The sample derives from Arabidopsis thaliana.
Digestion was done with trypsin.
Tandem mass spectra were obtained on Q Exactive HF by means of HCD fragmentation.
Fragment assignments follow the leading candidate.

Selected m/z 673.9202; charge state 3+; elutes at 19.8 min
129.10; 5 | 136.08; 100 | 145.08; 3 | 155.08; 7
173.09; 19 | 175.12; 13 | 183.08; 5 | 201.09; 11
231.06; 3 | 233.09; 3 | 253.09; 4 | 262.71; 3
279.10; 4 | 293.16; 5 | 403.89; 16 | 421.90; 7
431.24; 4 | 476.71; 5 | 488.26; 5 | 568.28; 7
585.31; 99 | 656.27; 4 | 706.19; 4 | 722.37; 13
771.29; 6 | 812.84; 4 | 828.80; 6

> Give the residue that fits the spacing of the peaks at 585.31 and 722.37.
The two peaks differ by 137.06; this matches histidine (H), residue mass 137.06.

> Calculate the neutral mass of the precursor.
The neutral mass is 2018.739 Da, from (m/z − 1.00728) × 3.

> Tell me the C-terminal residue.
Arginine, R.

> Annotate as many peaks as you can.
175.12 = y1 +R | 431.24 = y4 +GAQ | 488.26 = y5 +G | 585.31 = y6 +P | 293.16 = y6^2 | 722.37 = y7 +H | 476.71 = y9^2 +DD | 771.29 = y14^2 | 828.80 = y15^2 +D | 201.09 = b2 +EA | 568.28 = y6-17 | 183.08 = b2-18 | 173.09 = a2 | 155.08 = internal PG | 231.06 = internal DD | 253.09 = internal DH | 279.10 = internal YD | 136.08 = Y immonium

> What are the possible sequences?
EAYDDDDEDDDHPGGAQR, almost certain, 99%

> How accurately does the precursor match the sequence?
By calculation the m/z is 673.9193, which means an error of +1.3 ppm.

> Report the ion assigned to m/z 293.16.
m/z 293.16 is due to y6^2, that is, the last 6 residues (PGGAQR), charge 2+.

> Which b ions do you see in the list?
b2.

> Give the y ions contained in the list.
y1, y4, y5, y6, y7, y9, y14 and y15.